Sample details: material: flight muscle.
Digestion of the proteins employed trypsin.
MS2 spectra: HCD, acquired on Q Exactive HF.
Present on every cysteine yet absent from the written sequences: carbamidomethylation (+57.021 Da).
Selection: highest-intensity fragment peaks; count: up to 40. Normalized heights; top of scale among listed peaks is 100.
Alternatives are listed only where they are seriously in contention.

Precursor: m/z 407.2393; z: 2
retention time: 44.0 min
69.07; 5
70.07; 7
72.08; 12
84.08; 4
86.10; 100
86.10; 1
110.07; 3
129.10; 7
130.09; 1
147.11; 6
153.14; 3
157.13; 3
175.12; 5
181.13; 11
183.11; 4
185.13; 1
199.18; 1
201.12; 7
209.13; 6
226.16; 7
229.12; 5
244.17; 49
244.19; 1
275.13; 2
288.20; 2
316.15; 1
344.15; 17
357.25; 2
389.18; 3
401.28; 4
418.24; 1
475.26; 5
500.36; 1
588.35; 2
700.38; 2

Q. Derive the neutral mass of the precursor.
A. The calculation (m/z − 1.00728) × 2 returns 812.464 Da.

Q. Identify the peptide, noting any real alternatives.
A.
1) IDDLIPK [99%]

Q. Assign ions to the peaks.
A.
86.10  immonium L/I
244.17  y2
344.15  b3
70.07  immonium P
129.10  y1-18
226.16  y2-18
201.12  a2
147.11  y1
229.12  b2
84.08  immonium K-17
700.38  y6
357.25  y3
130.09  y1-17
316.15  a3

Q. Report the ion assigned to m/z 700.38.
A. At m/z 700.38 the ion is y6, which denotes the last 6 residues (DDLIPK), charge 1+.